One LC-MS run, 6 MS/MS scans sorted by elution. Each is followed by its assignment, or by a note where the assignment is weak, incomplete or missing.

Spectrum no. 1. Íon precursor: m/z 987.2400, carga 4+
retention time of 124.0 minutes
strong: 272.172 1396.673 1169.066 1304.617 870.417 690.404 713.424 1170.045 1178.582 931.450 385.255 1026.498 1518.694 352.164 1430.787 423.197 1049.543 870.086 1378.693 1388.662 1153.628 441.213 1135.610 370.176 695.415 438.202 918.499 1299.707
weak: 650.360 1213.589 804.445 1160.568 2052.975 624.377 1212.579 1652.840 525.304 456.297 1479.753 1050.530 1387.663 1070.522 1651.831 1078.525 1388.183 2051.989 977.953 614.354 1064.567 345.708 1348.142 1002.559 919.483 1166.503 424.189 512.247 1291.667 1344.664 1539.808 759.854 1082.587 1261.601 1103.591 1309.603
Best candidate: IVVGSSVAPGNTAPSPSSPTSPTSDATTSLEMNNPHAIPR at M+1, probability 90%
Peak labels:
y2	272.172
y3	385.255
y4	456.297
y6	690.404
y6 2+	345.708
y7	804.445
y8	918.499
y9	1049.543
y10	1178.582
y11	1291.667
y12	1378.693
y13	1479.753
y15	1651.831
y19	2051.989
y19 2+	1026.498
y22 2+	1169.066
y23 2+	1212.579
y25 2+	1304.617
y25 3+	870.086
y26 2+	1348.142
y27 2+	1396.673
y27 3+	931.450
b8	713.424
b12	1082.587
b13	1153.628
y10-H2O	1160.568
y27-H2O 2+	1387.663
b6-H2O	525.304
b7-H2O	624.377
b8-H2O	695.415
b12-H2O	1064.567
b13-H2O	1135.610
internal PGNT	370.176
internal PGNTA	441.213
y25 3+ M+1	870.417
y15 M+1	1652.840
y19 M+1	2052.975

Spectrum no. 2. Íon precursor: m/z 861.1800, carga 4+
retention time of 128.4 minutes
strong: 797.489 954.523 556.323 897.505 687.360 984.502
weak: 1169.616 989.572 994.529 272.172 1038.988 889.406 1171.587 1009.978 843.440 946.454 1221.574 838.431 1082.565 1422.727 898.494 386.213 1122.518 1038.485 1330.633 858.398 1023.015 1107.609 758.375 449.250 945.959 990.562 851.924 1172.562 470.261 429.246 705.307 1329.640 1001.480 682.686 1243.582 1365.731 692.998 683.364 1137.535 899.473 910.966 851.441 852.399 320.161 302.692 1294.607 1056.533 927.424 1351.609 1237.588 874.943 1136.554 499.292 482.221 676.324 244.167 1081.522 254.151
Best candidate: GMQGPPHPHGIQGGPGSQGIQGPVSQGPLMGLNPR at M+1, probability 85%
Peak labels:
y2	272.172
y3	386.213
y4	499.292
y5	556.323
y6	687.360
y8	897.505
y8 2+	449.250
y9	954.523
y10	1082.565
y11	1169.616
y13	1365.731
y13 2+	683.364
y14	1422.727
b7	705.307
b12	1237.588
b13	1294.607
b14	1351.609
b14 2+	676.324
b19 2+	889.406
b20 2+	945.959
b21 2+	1009.978
b22 2+	1038.485
b24 2+	1136.554
b18-NH3 2+	852.399
b21-NH3 2+	1001.480
internal GPV	254.151
b20 2+ M+1	946.454
b22 2+ M+1	1038.988

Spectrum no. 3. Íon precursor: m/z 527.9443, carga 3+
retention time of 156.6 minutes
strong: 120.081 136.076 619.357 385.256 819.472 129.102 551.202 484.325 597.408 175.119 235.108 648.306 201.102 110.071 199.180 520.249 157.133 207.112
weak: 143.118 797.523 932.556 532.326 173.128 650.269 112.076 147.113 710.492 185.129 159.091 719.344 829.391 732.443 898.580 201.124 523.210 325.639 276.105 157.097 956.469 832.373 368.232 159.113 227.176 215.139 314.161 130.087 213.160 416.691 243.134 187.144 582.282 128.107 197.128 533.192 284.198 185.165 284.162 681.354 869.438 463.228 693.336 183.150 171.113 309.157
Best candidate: [+42.0106]-PC[+57.0215]NHVLSLSFPIR, probability 99%
Peak labels:
y1	175.119
y3	385.256
y4	532.326
y5	619.357
y6	732.443
y7	819.472
y8	932.556
b4	551.202
b4 2+	276.105
b5	650.269
b5 2+	325.639
y3-NH3	368.232
b4-H2O	533.192
b7-H2O	832.373
b7-H2O 2+	416.691
a1	112.076
a4	523.210
H immonium	110.071
F immonium	120.081

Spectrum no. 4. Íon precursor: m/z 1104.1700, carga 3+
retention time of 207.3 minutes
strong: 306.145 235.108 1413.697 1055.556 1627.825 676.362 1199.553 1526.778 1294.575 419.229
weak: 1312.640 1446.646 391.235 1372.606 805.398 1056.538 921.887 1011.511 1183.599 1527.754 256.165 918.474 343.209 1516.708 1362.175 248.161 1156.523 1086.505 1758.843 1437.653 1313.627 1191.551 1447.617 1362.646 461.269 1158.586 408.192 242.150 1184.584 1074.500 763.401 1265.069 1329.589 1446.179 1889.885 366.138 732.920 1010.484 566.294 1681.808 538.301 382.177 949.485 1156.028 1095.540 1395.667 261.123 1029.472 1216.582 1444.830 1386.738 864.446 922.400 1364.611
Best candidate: YAALFSQ[+0.9840]MSYEEMMTLTEQHLESQNVTK, probability 80% or YAALFSQMSYEEMMTLTEQHLESQNVTK at M+1, probability 20%
Peak labels for the leading candidate:
y2	248.161
y4	461.269
y6	676.362
y7	805.398
y8	918.474
y9	1055.556
y10	1183.599
y11	1312.640
y12	1413.697
y13	1526.778
y14	1627.825
y15	1758.843
y16	1889.885
y18 2+	1074.500
y19 2+	1156.028
y20 2+	1199.553
y21 2+	1265.069
y22 2+	1329.589
y24 2+	1446.646
b2	235.108
b3	306.145
b4	419.229
b5	566.294
y12-H2O	1395.667
y23-NH3 2+	1364.611
y24-H2O 2+	1437.653
a4	391.235
a5	538.301
internal AAL	256.165
y19 2+ M+1	1156.523

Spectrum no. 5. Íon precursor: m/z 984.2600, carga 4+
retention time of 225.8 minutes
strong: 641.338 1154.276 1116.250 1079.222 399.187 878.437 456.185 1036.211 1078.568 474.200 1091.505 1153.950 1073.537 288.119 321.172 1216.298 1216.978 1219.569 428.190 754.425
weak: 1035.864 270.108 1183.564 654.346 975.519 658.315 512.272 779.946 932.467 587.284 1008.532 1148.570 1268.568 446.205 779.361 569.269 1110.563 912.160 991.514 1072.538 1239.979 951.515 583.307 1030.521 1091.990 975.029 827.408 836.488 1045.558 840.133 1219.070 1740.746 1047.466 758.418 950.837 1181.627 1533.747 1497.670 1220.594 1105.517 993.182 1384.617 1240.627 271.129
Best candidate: ESAWILQQEDTDRPSISSNRPWGLVSLLLPSAPNR at M+1, probability 60% or ESAWILQ[+0.9840]QEDTDRPSISSNRPWGLVSLLLPSAPNR, probability 10% or ESAWILQQEDTDRPSISSN[+0.9840]RPWGLVSLLLPSAPNR, probability 10% or ESAWILQQ[+0.9840]EDTDRPSISSNRPWGLVSLLLPSAPNR, probability 10%
Peak labels for the leading candidate:
y6	641.338
y6 2+	321.172
y7	754.425
y27 3+	993.182
y28 3+	1035.864
y29 3+	1078.568
y30 3+	1116.250
y31 3+	1153.950
b3	288.119
b4	474.200
b5	587.284
b27 2+	1533.747
b3-H2O	270.108
b4-H2O	456.185
b5-H2O	569.269
b20-H2O 2+	1148.570
a4	446.205
y31 3+ M+1	1154.276

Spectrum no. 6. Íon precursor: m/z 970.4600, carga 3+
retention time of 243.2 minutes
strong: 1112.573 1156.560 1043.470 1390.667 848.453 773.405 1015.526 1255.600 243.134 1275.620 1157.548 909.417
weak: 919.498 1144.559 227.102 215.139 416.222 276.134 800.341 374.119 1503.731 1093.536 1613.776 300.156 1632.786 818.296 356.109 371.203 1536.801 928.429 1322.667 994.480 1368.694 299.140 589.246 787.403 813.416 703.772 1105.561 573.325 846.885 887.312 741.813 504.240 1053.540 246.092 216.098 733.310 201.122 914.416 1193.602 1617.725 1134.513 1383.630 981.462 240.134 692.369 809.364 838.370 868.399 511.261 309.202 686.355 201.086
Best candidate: [+42.0106]-DSEMGQQSLLFQIDYPEIAEGIMPR, probability 90%
Peak labels:
y5	573.325
y7	773.405
y9	1015.526
y10	1112.573
y11	1275.620
y12	1390.667
y13	1503.731
b3	374.119
b7	818.296
y14-H2O	1613.776
b3-H2O	356.109
b8-H2O	887.312
b14-NH3	1617.725
internal EGI	300.156

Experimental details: The sample under study is from Homo sapiens. Sample details: strain: OVISE; material: cultured cells; genotype: ARID1A mutant with tet-inducible wild-type ARID1A; treatment: vehicle (DMSO); time: 96 h; medium: RPMI 1640 with 10% fetal calf serum. Protease used: trypsin. Tandem mass spectra were obtained by HCD.